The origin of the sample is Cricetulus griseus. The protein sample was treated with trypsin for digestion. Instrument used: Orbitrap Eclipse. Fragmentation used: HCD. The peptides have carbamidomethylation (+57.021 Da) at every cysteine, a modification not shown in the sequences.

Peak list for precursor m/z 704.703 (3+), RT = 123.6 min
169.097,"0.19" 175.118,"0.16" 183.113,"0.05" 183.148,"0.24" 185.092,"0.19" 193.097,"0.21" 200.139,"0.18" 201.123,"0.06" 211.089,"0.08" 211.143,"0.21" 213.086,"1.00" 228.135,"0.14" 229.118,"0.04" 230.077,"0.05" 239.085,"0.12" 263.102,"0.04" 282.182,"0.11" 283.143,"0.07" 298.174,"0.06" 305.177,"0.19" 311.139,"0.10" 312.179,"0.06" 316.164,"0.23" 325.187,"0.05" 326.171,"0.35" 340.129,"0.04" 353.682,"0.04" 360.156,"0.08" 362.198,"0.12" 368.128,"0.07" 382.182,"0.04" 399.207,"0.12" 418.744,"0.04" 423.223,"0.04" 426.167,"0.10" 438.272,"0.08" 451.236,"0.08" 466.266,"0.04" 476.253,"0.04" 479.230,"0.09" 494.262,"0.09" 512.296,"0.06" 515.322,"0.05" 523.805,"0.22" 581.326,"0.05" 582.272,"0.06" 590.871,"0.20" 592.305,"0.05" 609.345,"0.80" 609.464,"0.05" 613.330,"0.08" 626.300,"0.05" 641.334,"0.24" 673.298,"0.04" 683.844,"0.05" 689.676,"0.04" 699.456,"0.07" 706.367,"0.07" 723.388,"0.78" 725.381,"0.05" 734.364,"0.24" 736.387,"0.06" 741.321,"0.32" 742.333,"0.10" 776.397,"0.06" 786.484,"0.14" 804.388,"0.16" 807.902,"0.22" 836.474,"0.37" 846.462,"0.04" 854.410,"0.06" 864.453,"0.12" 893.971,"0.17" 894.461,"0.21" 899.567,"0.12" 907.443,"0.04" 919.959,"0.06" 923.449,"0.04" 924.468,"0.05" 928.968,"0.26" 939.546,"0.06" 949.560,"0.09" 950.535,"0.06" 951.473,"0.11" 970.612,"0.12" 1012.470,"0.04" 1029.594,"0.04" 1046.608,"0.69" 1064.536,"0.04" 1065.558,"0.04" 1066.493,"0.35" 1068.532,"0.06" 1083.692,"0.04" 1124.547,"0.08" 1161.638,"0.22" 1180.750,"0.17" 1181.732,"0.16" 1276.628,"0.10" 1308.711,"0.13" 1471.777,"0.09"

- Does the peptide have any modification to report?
  None.

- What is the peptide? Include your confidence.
  PDLPAFYFDPLINPISHR
Chance of being right: 0.99

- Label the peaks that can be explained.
  175.12 = y(1) | 312.18 = y(2) | 399.21 = y(3) | 512.30 = y(4) | 609.35 = y(5) | 305.18 = y(5)^2 | 723.39 = y(6) | 362.20 = y(6)^2 | 836.47 = y(7) | 418.74 = y(7)^2 | 949.56 = y(8) | 1046.61 = y(9) | 523.81 = y(9)^2 | 1161.64 = y(10) | 581.33 = y(10)^2 | 1308.71 = y(11) | 1471.78 = y(12) | 736.39 = y(12)^2 | 893.97 = y(15)^2 | 213.09 = b(2) | 326.17 = b(3) | 423.22 = b(4) | 494.26 = b(5) | 641.33 = b(6) | 804.39 = b(7) | 951.47 = b(8) | 1066.49 = b(9) | 1276.63 = b(11) | 382.18 = y(3)-17 | 706.37 = y(6)-17 | 353.68 = y(6)-17^2 | 1029.59 = y(9)-17 | 476.25 = b(5)-18 | 185.09 = a(2) | 298.17 = a(3) | 466.27 = a(5) | 613.33 = a(6) | 776.40 = a(7) | 169.10 = internal-PA | 183.11 = internal-IS-18 | 183.15 = internal-LP-28 | 200.14 = internal-IN-28 | 201.12 = internal-IS | 211.14 = internal-LP | 228.14 = internal-IN | 229.12 = internal-DL | 263.10 = internal-FD | 282.18 = internal-LPA | 283.14 = internal-FY-28 | 311.14 = internal-FY | 316.16 = internal-PAF | 325.19 = internal-INP | 360.16 = internal-FDP | 426.17 = internal-YFD | 438.27 = internal-PLIN | 479.23 = internal-PAFY | 626.30 = internal-PAFYF | 741.32 = internal-PAFYFD

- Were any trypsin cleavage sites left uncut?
  The peptide contains none.